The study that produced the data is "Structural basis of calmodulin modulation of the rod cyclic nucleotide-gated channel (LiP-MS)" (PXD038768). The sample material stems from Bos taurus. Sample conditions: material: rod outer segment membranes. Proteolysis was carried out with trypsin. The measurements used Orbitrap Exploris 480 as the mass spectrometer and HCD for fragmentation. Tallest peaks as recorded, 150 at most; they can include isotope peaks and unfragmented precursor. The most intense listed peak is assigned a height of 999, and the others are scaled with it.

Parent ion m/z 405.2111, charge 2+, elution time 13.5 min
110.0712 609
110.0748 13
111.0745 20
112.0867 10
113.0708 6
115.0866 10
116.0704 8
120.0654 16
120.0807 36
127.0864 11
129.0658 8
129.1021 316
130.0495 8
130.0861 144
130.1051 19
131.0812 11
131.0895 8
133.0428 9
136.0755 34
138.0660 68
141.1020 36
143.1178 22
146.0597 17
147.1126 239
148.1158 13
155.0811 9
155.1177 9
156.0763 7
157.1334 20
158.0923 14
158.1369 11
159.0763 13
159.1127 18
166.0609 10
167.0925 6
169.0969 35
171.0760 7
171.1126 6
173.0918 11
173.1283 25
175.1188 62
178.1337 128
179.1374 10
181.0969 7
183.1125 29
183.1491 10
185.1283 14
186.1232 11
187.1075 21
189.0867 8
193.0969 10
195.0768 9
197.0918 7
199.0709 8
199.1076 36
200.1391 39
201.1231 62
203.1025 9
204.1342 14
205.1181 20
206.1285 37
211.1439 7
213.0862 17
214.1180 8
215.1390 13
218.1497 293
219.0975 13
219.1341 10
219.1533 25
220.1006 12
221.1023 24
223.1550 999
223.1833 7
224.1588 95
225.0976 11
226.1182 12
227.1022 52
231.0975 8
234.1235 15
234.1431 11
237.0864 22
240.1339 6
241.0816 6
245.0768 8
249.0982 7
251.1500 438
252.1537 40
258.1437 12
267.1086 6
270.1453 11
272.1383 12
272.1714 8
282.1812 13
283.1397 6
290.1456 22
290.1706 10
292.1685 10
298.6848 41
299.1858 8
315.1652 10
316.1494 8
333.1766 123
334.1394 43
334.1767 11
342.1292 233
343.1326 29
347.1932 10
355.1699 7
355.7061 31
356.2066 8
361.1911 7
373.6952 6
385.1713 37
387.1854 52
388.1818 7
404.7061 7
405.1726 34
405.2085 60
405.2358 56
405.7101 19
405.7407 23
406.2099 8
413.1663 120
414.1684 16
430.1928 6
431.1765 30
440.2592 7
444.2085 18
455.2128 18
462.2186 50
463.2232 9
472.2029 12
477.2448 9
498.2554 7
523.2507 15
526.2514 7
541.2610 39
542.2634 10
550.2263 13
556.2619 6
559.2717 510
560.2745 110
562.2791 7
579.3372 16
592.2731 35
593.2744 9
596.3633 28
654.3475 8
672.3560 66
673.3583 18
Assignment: HIPEDAK
Certainty: 99%
Runners-up: none
Modifications: none | Elemental formula: C35H56N10O12 | Calculated mass: 808.4079 Da | Explained intensity: 74% | Backbone bonds with an ion: 6 of 6 | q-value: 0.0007 | Specificity: one end was not made by the enzyme | Residues whose order the peaks leave open: none
Fragment matches: H immonium at 110.07, H immonium 13C at 111.07, y1-H2O at 129.10, y1-NH3 at 130.09, y1-H2O 13C at 130.11, y1-NH3 13C at 131.09, y1 at 147.11, y1 13C at 148.12, internal IP-CO at 183.15, internal PE-CO at 199.11, y2-H2O at 200.14, y2-NH3 at 201.12, internal IP at 211.14, y2 at 218.15, y2 13C at 219.15, a2 at 223.16, a2 13C at 224.16, internal PE at 227.10, internal ED at 245.08, b2 at 251.15, b2 13C at 252.15, y3-H2O at 315.17, y3-NH3 at 316.15, y3 at 333.18, y3 13C at 334.18, internal PED at 342.13, internal PED 13C at 343.13, precursor++ at 405.21, precursor++ 13C at 405.71, precursor++ 13C2 at 406.21, internal PEDA at 413.17, internal PEDA 13C at 414.17, y4-H2O at 444.21, internal IPED at 455.21, y4 at 462.22, y4 13C at 463.22, b4 at 477.24, y5-H2O at 541.26, y5-H2O 13C at 542.26, y5 at 559.27, y5 13C at 560.27, b5 at 592.27, b5 13C at 593.27, y6-H2O at 654.35, y6 at 672.36, y6 13C at 673.36